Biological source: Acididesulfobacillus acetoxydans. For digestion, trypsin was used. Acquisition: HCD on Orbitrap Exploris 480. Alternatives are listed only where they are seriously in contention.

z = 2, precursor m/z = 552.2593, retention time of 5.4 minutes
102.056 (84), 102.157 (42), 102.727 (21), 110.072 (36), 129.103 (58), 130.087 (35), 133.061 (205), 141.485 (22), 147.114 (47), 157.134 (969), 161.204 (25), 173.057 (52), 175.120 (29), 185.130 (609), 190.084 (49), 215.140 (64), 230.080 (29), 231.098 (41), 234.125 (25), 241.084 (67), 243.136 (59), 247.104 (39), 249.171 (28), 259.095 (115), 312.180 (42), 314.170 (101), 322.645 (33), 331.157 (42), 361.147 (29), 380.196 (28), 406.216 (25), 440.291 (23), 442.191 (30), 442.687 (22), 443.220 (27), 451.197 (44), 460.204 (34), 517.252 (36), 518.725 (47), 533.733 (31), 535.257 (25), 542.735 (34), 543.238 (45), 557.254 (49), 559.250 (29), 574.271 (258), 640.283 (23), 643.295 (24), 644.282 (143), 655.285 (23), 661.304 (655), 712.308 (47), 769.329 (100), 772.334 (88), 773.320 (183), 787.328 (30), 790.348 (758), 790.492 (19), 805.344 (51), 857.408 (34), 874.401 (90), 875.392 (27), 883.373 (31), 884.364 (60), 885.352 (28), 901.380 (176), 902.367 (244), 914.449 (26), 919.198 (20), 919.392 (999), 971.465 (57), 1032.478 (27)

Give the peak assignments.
{"imm. E": 102.056, "y1": 133.061, "a2": 157.134, "y2-NH3": 173.057, "b2": 185.130, "y2": 190.084, "internal LE-CO": 215.140, "y3-NH3": 230.080, "internal EE-CO": 231.098, "internal EE-H2O": 241.084, "internal LE": 243.136, "y3": 247.104, "internal EE": 259.095, "b3": 314.170, "y8-NH3(2+)": 322.645, "y8(2+)": 331.157, "y5": 361.147, "b4": 443.220, "y10-H2O(2+)": 451.197, "y10(2+)": 460.204, "y6": 517.252, "y7-NH3": 557.254, "y7": 574.271, "y8-H2O": 643.295, "y8-NH3": 644.282, "y8": 661.304, "y9-H2O": 772.334, "y9-NH3": 773.320, "y9": 790.348, "b9": 857.408, "y10-H2O": 901.380, "y10-NH3": 902.367, "b10": 914.449, "y10": 919.392, "b11": 971.465, "y11": 1032.478}

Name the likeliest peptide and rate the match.
ALEESGRGGGGN
Certainty: near certain

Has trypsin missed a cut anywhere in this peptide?
Cleavage was missed after R7, for a total of 1.

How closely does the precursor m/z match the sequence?
m/z calculated: 552.2574. Resulting error: +3.4 ppm.

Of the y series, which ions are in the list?
y1, y2, y3, y5, y6, y7, y8, y9, y10 and y11.